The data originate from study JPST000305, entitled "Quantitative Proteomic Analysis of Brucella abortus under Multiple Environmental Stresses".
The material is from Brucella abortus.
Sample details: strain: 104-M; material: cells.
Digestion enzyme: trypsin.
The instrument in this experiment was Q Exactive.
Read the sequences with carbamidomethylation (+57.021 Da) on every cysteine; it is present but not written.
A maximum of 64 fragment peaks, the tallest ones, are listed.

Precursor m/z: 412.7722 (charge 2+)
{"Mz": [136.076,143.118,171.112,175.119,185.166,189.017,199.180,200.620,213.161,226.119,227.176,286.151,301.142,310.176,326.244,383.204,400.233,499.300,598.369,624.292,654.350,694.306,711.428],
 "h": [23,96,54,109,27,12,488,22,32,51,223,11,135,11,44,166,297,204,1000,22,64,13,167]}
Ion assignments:
175.119 y1 +R
400.233 y3 +PQ
499.300 y4 +V
598.369 y5 +V
227.176 b2 +II
326.244 b3 +V
286.151 y2-NH3
383.204 y3-NH3
199.180 a2
185.166 int(IV-CO)
213.161 int(IV)
226.119 int(PQ)
Peptide: IIVVPQR (confidence 99%)
PTMs: none
Theoretical neutral mass: 823.5280 Da
Bonds covered: 4 of 6
Source protein: Leucine--tRNA ligase (leuS, Q57B80)
Protein positions: 865-871
Observed mass: 823.530 Da